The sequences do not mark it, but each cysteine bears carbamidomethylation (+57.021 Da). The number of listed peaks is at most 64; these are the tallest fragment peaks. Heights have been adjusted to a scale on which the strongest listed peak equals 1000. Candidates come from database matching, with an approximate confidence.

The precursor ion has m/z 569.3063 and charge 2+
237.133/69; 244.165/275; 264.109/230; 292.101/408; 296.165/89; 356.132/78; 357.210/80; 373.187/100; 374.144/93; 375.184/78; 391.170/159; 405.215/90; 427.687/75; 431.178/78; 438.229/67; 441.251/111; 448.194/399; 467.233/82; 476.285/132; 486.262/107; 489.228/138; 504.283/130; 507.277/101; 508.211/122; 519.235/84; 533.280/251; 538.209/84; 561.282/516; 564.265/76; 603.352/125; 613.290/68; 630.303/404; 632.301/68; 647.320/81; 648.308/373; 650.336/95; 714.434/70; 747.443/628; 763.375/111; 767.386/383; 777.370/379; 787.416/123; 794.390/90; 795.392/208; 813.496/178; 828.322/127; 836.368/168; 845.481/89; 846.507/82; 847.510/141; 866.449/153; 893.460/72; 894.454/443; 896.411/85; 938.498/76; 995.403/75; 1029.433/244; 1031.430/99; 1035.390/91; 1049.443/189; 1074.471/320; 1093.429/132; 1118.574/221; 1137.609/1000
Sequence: N(-nh3)GHVGISFVPK (prob. 70%)
Explained peaks:
237.133/69 internal HV; 244.165/275 y2; 264.109/230 a3; 292.101/408 b3; 296.165/89 ?; 356.132/78 ?; 357.210/80 internal VGIS; 373.187/100 ?; 374.144/93 b4-NH3; 375.184/78 ?; 391.170/159 b4; 405.215/90 internal GISF; 427.687/75 ?; 431.178/78 ?; 438.229/67 ?; 441.251/111 ?; 448.194/399 b5; 467.233/82 ?; 476.285/132 ?; 486.262/107 ?; 489.228/138 ?; 504.283/130 ?; 507.277/101 ?; 508.211/122 ?; 519.235/84 ?; 533.280/251 a6; 538.209/84 ?; 561.282/516 b6; 564.265/76 ?; 603.352/125 ?; 613.290/68 ?; 630.303/404 b7-H2O; 632.301/68 ?; 647.320/81 ?; 648.308/373 b7; 650.336/95 ?; 714.434/70 ?; 747.443/628 y7; 763.375/111 ?; 767.386/383 a8; 777.370/379 b8-H2O; 787.416/123 ?; 794.390/90 ?; 795.392/208 b8; 813.496/178 ?; 828.322/127 ?; 836.368/168 ?; 845.481/89 ?; 846.507/82 y8; 847.510/141 ?; 866.449/153 a9; 893.460/72 ?; 894.454/443 b9; 896.411/85 ?; 938.498/76 ?; 995.403/75 ?; 1029.433/244 ?; 1031.430/99 ?; 1035.390/91 ?; 1049.443/189 ?; 1074.471/320 ?; 1093.429/132 ?; 1118.574/221 ?; 1137.609/1000 parent

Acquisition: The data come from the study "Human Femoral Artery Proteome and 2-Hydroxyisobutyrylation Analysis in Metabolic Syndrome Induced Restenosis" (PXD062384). The biological material was derived from Homo sapiens. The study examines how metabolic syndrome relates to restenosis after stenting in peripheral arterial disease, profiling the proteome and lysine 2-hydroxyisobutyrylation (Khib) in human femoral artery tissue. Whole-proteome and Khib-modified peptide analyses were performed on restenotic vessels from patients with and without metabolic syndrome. Digestion enzyme: trypsin. Acquired on timsTOF Pro. Processing: isotope clusters collapsed and converted to charge 1; other peaks left as measured.